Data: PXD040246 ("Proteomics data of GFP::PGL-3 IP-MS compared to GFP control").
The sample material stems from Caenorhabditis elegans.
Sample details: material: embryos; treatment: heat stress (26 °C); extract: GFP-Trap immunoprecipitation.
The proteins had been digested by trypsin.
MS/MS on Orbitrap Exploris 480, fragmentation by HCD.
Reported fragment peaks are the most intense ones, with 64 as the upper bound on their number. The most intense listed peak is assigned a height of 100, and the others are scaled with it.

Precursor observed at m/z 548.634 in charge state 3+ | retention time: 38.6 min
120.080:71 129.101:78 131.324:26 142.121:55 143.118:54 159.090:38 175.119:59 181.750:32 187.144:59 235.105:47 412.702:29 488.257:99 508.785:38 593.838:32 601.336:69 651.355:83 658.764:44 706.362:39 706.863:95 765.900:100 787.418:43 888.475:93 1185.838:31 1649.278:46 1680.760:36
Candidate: LTQDGLKTWIQANR (very high)
Mods: none
Explained intensity: 58%
Bond coverage: 9 of 13
Precursor neutral mass: 1642.880 Da
Order taken from the database: T2-Q3, G5-L6, Q11-N13
Peak labels:
immonium W 159.090
y1 175.119
a2 187.144
y4 488.257
y8++ 508.785
y10++ 593.838
y5 601.336
y11++ 651.355
y12-NH3++ 706.863
y13++ 765.900
y6 787.418
y7 888.475